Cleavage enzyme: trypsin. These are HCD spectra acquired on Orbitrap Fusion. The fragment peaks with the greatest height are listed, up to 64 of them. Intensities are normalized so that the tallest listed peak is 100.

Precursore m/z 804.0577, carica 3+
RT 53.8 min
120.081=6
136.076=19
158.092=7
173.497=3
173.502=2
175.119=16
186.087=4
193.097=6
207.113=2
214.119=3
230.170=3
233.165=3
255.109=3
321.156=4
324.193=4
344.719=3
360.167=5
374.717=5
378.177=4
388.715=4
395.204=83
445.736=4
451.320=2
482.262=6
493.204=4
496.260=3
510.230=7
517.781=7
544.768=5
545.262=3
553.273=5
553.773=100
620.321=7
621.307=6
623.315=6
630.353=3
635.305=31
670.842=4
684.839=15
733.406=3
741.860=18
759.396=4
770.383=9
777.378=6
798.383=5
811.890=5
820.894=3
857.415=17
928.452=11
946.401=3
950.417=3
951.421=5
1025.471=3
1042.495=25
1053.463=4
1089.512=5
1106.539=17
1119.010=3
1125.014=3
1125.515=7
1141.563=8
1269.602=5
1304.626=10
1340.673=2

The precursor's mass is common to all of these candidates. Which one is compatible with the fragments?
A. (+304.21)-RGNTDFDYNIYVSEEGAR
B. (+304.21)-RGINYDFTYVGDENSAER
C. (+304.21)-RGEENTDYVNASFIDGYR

Candidate C: (+304.21)-RGEENTDYVNASFIDGYR. Ion types: b and y; matched: 1 for A, 1 for B and 22 for C.

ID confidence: 0.99
What each peak is:
- F immonium, 120.081
- Y immonium, 136.076
- y1-NH3, 158.092
- y1, 175.119
- internal-NA, 186.087
- internal-VN, 214.119
- y2-NH3, 321.156
- b3 2+, 324.193
- y3-NH3, 378.177
- b4 2+, 388.715
- y3, 395.204
- b5 2+, 445.736
- y4-NH3, 493.204
- b6 2+, 496.260
- y4, 510.230
- b7-H2O 2+, 544.768
- b7-NH3 2+, 545.262
- b7 2+, 553.773
- y5, 623.315
- b3-NH3, 630.353
- b8 2+, 635.305
- b9 2+, 684.839
- b10 2+, 741.860
- b4-NH3, 759.396
- y6, 770.383
- b11 2+, 777.378
- prec-NH3 3+, 798.383
- b12-H2O 2+, 811.890
- b12 2+, 820.894
- y7, 857.415
- y8, 928.452
- y9-NH3, 1025.471
- y9, 1042.495
- b7-NH3, 1089.512
- b7, 1106.539
- y10, 1141.563
- b8, 1269.602
- y11, 1304.626